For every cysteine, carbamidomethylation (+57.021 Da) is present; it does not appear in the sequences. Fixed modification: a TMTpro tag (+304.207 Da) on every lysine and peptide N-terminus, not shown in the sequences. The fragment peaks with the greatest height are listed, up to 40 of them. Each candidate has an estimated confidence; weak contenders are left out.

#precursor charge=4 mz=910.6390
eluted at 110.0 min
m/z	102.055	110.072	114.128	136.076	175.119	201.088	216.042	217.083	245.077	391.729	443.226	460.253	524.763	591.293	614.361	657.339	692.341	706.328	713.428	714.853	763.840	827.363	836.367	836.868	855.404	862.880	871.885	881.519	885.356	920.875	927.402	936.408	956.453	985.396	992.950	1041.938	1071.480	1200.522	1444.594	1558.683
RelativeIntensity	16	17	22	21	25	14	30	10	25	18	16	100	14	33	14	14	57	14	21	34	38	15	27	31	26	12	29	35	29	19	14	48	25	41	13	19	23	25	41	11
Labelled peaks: {"y1 +R": 175.119, "y4 +PST": 460.253, "y5 +M": 591.293, "y6 +T": 692.341, "y7 +Y": 855.404, "y8 +T": 956.453, "y9 +D": 1071.480, "y10 +E": 1200.522, "y12 +DE": 1444.594, "b3 +THA": 614.361, "b4 +V": 713.428, "b10++": 706.328, "b11++ +D": 763.840, "b12++ +Y[+79.9663]": 885.356, "b13++ +A": 920.875, "b14++ +E": 985.396, "b15++ +I": 1041.938, "y4-NH3": 443.226, "b5-H3PO4++": 391.729, "b6-H3PO4": 881.519, "b7-H2O++": 524.763, "b10-H3PO4++": 657.339, "b11-H3PO4++": 714.853, "b12-H3PO4++": 836.367, "b13-H3PO4++": 871.885, "b14-H3PO4++": 936.408, "b15-H3PO4++": 992.950, "internal-AE": 201.088, "internal-SE": 217.083, "internal-DE": 245.077, "E immonium": 102.055, "H immonium": 110.072, "Y immonium": 136.076, "Y(ph) immonium": 216.042, "b12-H3PO4++ 13C": 836.868}
Candidate peptides: {"THAVS[+79.9663]VSETDDY[+79.9663]AEIIDEEDTYTMPSTR": 0.90, "THAVSVS[+79.9663]ETDDY[+79.9663]AEIIDEEDTYTMPSTR": 0.05}
Calculated mass: 3638.5221 Da
Intensity explained: 93%
Backbone bonds with an ion: 17 of 27
Organism: Homo sapiens
Measured neutral mass: 3638.527 Da

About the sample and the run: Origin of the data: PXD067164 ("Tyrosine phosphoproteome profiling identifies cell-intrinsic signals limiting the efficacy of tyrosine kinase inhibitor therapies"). Taxon: Homo sapiens. Sample conditions: material: cultured cancer cells; medium: RPMI-1640 with 10% FBS; extract: phosphotyrosine peptide immunoprecipitation then Fe-NTA enrichment. The protease used was trypsin. For these measurements the instrument was Orbitrap Exploris 480 and fragmentation was done by HCD.